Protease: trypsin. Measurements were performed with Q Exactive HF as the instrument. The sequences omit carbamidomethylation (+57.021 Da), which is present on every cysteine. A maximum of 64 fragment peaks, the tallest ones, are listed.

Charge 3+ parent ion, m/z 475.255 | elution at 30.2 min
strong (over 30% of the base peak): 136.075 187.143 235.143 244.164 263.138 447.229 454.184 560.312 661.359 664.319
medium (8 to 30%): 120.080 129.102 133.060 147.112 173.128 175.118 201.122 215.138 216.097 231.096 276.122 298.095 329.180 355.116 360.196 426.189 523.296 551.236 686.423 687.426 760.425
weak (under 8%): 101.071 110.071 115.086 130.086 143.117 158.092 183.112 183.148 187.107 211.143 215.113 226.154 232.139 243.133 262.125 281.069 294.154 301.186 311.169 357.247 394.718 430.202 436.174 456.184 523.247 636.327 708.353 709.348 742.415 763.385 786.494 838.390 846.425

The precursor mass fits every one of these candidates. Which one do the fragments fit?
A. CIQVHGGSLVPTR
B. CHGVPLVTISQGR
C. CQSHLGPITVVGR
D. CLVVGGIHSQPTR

(B)

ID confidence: near certain
Assigned peaks:
447.229: y4
661.359: y6
454.184: b4
560.312: y5
664.319: b6
187.143: int TI-CO
355.116: b3
298.095: b2
215.138: int TI
216.097: int SQ
426.189: a4
329.180: int ISQ
173.128: int VT-CO
360.196: y3
551.236: b5
175.118: y1
760.425: y7
201.122: int VT
276.122: b5++
763.385: b7
110.071: imm. H
101.071: imm. Q
232.139: y2
183.148: int PL-CO
430.202: y4-NH3
311.169: int ISQ-H2O
636.327: a6
158.092: y1-NH3
183.112: int VT-H2O
846.425: b8-H2O
215.113: y2-NH3
742.415: y7-H2O
211.143: int PL
436.174: b4-H2O
294.154: int HGV